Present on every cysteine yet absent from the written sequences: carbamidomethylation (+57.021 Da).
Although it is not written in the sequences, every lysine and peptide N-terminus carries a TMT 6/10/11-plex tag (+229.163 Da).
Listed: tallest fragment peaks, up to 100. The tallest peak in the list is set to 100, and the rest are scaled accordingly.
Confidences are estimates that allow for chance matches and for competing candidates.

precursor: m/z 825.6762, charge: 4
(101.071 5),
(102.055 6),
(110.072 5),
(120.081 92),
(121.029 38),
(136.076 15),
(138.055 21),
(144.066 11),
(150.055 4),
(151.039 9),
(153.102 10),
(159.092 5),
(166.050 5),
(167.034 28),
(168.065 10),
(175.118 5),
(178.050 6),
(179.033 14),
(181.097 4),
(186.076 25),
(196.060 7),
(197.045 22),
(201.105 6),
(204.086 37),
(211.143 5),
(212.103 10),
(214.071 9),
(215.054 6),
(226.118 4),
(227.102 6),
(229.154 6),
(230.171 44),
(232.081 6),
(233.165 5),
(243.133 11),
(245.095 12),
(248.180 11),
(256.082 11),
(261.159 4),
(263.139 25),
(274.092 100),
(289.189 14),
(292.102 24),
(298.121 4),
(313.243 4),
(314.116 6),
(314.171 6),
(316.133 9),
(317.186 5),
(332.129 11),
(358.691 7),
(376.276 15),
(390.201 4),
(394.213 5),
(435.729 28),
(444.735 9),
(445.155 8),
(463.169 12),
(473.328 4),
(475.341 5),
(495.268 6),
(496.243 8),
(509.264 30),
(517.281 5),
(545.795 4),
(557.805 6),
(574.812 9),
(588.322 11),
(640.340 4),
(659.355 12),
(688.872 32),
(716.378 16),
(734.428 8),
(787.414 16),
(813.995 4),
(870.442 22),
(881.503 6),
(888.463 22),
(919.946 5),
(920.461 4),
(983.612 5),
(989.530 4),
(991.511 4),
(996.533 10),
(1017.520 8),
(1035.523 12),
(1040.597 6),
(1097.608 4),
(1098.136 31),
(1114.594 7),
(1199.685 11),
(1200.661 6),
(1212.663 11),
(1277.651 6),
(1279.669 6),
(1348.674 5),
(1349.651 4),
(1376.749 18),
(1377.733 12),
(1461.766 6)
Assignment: GTEAAGATFLEAIPMSM(ox)PPSVDFNKPF (uncertain) / GTEAAGATFLEAIPM(ox)SMPPSVDFNKPF (uncertain) / GTEAAGATFLEAIP(ox)MSMPPSVDFNKPF (outside chance)
These differ only in where the modification sits.
Precursor neutral mass: 3298.676 Da
Peak labels for the leading candidate: 102.055 = immonium E; 120.081 = immonium F; 230.171 = cleaved tag; 263.139 = y2; 298.121 = int. PMS-H2O; 314.116 = int. SM(ox)P-H2O; 314.171 = int. LEA; 316.133 = int. PMS; 332.129 = int. SM(ox)P; 390.201 = int. FLE; 463.169 = int. PMSM(ox); 517.281 = b3; 588.322 = b4; 640.340 = y9 2+; 659.355 = b5; 688.872 = y10 2+; 716.378 = b6; 734.428 = y4; 787.414 = b7; 870.442 = b8-H2O; 881.503 = y5; 888.463 = b8; 919.946 = y14 2+; 996.533 = y6; 1017.520 = b9-H2O; 1035.523 = b9; 1277.651 = b11; 1279.669 = y9; 1348.674 = b12; 1376.749 = y10; 1461.766 = b13

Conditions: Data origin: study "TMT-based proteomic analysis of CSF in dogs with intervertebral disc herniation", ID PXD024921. Material from Canis lupus familiaris was analysed. The study profiles cerebrospinal fluid proteins in dogs with intervertebral disc herniation and in healthy control dogs, to find disease-related proteins and pathways. Nine affected and six healthy dogs were labelled with TMT 10-plex across two multiplexed experiments, each including a pooled internal standard. Metabolomics was done separately. CSF proteins (35 µg) reduced, alkylated, acetone-precipitated, trypsin-digested, TMT 10-plex labelled with pooled internal standard (131); nano-LC on 50 cm PepMap C18, 120 min gradient, Q Exactive Plus positive DDA Top8. Proteolysis: trypsin. Source instrument: Q Exactive Plus.